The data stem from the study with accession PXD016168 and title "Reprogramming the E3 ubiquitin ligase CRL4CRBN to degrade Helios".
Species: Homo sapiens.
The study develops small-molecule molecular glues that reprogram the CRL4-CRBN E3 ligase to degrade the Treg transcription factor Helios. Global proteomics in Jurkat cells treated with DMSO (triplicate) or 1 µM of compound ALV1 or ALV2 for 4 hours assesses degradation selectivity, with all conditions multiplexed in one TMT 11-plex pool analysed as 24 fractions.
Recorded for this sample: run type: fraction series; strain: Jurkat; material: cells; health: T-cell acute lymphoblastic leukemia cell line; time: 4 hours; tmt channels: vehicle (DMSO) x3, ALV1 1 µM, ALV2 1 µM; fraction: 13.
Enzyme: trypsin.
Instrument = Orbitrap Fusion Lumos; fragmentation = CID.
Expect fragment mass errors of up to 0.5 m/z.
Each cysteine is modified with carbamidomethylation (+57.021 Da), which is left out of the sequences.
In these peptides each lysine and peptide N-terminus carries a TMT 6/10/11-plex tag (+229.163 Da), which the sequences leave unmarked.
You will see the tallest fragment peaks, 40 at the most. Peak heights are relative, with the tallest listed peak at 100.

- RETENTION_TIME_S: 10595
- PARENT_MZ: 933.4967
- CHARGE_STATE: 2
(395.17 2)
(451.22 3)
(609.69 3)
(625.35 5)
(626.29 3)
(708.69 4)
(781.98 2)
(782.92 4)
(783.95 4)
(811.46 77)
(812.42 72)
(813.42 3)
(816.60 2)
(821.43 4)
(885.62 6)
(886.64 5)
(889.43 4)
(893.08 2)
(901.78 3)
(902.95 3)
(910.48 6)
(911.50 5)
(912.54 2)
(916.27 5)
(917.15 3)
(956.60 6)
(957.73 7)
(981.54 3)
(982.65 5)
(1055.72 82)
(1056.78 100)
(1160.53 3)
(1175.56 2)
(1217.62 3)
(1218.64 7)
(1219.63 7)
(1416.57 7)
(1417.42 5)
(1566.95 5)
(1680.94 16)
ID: ALAETGIAVPSYYNPA
Certainty: weak, 45%
Alternative assignments: none
Neutral mass: 1864.979 Da
Marked peaks:
811.46,y(7)
885.62,b(7)
910.48,y(8)
956.60,b(8)
981.54,y(9)
1055.72,b(9)